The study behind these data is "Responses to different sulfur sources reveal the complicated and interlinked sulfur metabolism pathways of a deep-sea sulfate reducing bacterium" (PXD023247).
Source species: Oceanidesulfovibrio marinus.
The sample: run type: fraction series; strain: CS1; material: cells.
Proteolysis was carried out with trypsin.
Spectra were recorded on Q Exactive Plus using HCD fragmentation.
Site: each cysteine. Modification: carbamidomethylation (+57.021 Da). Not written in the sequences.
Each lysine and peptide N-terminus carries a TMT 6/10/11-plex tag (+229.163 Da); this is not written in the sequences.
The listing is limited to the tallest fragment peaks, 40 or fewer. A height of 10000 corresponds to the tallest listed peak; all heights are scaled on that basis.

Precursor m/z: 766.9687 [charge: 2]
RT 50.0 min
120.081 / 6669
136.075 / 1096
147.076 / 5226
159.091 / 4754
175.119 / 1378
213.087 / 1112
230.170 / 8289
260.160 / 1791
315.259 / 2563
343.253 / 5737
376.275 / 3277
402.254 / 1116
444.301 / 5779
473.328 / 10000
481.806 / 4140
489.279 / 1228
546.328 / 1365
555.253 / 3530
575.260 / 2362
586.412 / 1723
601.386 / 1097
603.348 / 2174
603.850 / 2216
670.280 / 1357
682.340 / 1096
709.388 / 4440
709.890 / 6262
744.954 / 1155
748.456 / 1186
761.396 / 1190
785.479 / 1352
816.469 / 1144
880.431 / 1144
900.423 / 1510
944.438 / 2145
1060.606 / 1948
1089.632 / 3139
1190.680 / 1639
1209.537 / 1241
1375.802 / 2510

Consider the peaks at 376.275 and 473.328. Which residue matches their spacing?
Measured gap 97.053 versus residue mass 97.053: a match to proline (P).

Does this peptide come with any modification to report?
Nope.

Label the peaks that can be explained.
y2 473.328; whole tag 230.170; Imm-F 120.081; b2 444.301; b1 343.253; y1 376.275; y7 1089.632; a1 315.259; b7 1060.606; y8 1190.680; b5 785.479; y4 748.456; y3 601.386

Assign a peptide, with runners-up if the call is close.
ITPLMFQPK (high)

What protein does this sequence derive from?
DUF1214 domain-containing protein (E8L03_07225, A0ABX6NKZ0), residues 259 to 267; it is shared, with other genes numbering 1.

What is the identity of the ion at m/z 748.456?
The peak at m/z 748.456 is the ion y4, which here means the last 4 residues (FQPK), charge 1+.